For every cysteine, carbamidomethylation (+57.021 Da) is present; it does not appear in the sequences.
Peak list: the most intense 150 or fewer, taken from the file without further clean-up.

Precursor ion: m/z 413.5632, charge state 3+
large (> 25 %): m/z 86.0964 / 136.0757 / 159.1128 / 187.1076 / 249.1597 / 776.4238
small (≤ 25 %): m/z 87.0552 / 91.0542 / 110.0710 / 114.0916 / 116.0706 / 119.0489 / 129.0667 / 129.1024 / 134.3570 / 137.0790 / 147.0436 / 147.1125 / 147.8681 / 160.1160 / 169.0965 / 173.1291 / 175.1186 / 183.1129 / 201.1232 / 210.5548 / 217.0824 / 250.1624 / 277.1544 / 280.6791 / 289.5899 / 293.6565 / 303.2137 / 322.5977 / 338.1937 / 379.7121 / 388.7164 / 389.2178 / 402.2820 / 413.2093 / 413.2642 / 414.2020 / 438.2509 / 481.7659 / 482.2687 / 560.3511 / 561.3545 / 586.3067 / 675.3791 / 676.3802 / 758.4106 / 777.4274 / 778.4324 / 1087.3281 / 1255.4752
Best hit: YLSVTDGTVKR, almost certain, 99%
Chemical formula: C54H91N15O18; Precursor mass error: +0.9 ppm; Intensity explained: 87%; Precursor neutral mass: 1237.668 Da; Order not fixed by the main ion series: Y1-L2, G7-T8
Peak annotations: [(86.0964, "imm. L/I"), (136.0757, "imm. Y"), (137.0790, "imm. Y M+1"), (159.1128, "internal SV-CO"), (160.1160, "internal SV-CO M+1"), (169.0965, "internal SV-H2O"), (173.1291, "internal LS-CO"), (175.1186, "y1"), (183.1129, "internal LS-H2O"), (187.1076, "internal SV"), (201.1232, "internal LS"), (217.0824, "internal TD"), (249.1597, "a2"), (250.1624, "a2 M+1"), (277.1544, "b2"), (280.6791, "y5 2+"), (303.2137, "y2"), (338.1937, "y6 2+"), (379.7121, "y7-H2O 2+"), (388.7164, "y7 2+"), (389.2178, "y7 2+ M+1"), (402.2820, "y3"), (438.2509, "y8 2+"), (481.7659, "y9 2+"), (482.2687, "y9 2+ M+1"), (560.3511, "y5"), (561.3545, "y5 M+1"), (675.3791, "y6"), (676.3802, "y6 M+1"), (758.4106, "y7-H2O"), (776.4238, "y7"), (777.4274, "y7 M+1"), (778.4324, "y7 M+2")]

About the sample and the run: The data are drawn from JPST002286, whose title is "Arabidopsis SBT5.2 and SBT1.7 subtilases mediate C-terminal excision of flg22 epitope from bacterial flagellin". Experimental condition: organism: Arabidopsis thaliana; strain: Columbia; material: native 2D gel piece of submerged culture medium; genotype: wild type; medium: B5 liquid medium with 1% sucrose; extract: in-gel Lys-C/trypsin digest. Proteins were proteolysed with trypsin. For these measurements the instrument was Q Exactive and fragmentation was done by HCD.